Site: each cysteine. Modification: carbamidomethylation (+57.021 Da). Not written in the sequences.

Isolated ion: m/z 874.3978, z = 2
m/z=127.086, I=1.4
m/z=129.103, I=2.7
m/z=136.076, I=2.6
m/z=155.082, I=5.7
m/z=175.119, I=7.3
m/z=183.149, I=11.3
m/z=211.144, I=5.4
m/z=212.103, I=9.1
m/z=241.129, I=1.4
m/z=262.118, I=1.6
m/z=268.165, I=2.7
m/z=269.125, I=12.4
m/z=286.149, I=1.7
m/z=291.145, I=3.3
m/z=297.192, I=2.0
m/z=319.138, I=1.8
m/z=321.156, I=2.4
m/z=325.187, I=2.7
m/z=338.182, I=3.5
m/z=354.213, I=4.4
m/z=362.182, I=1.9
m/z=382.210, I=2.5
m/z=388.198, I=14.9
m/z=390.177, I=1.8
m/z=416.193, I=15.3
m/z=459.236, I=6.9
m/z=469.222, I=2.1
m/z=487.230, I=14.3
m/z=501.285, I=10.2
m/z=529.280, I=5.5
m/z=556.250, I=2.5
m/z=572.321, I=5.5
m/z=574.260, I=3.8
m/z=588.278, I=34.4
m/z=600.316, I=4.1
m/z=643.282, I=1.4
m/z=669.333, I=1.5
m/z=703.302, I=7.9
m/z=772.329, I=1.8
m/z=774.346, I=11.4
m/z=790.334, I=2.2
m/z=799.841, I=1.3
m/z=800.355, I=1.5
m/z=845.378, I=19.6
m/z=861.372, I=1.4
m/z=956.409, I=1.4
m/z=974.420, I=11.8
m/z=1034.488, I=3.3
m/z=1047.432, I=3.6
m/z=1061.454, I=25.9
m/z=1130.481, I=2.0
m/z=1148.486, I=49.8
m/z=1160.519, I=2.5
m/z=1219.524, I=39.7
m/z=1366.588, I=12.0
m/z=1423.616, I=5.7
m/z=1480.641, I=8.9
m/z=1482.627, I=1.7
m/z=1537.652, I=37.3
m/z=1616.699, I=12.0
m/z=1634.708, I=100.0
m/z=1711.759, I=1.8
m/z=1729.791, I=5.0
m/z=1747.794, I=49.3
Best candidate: LPGGGFASSEAADSYYR, probability 99%
Formula: C77H110N20O27 | Precursor mass error: -2.2 ppm | Bonds covered: 15 of 16 | Precursor neutral mass: 1746.781 Da | Order not shown by the fragments: S14-Y15
Assigned peaks: int(PG-CO) (127.086) | imm. Y (136.076) | int(PG) (155.082) | y1 (175.119) | a2 (183.149) | b2 (211.144) | int(PGG) (212.103) | int(GGF) (262.118) | b3 (268.165) | int(PGGG) (269.125) | a4 (297.192) | int(GGGF) (319.138) | y2-NH3 (321.156) | b4 (325.187) | y2 (338.182) | a5 (354.213) | b5 (382.210) | int(PGGGF) (416.193) | int(PGGGFA) (487.230) | a6 (501.285) | b6 (529.280) | a7 (572.321) | y4 (588.278) | b7 (600.316) | b8-H2O (669.333) | y5 (703.302) | y6 (774.346) | y7 (845.378) | y8-H2O (956.409) | y8 (974.420) | y9 (1061.454) | y10-H2O (1130.481) | y10 (1148.486) | b13 (1160.519) | y11 (1219.524) | y12 (1366.588) | y13 (1423.616) | y14 (1480.641) | y15 (1537.652) | y16-H2O (1616.699) | y16 (1634.708) | precursor (1747.794)

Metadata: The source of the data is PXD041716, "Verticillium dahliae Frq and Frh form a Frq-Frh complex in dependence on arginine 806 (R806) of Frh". Material from Verticillium dahliae JR2 was analysed. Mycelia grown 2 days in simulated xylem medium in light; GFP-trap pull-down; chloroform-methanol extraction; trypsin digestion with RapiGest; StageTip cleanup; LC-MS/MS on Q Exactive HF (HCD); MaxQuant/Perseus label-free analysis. Sample details: strain: JR2; material: mycelium; medium: simulated xylem medium; time: 2 days; extract: GFP pull-down eluate. The digest was prepared with trypsin. The measurements were made on Q Exactive HF. Multiply charged fragments may be listed at their singly charged m/z, since the data were charge-deconvoluted.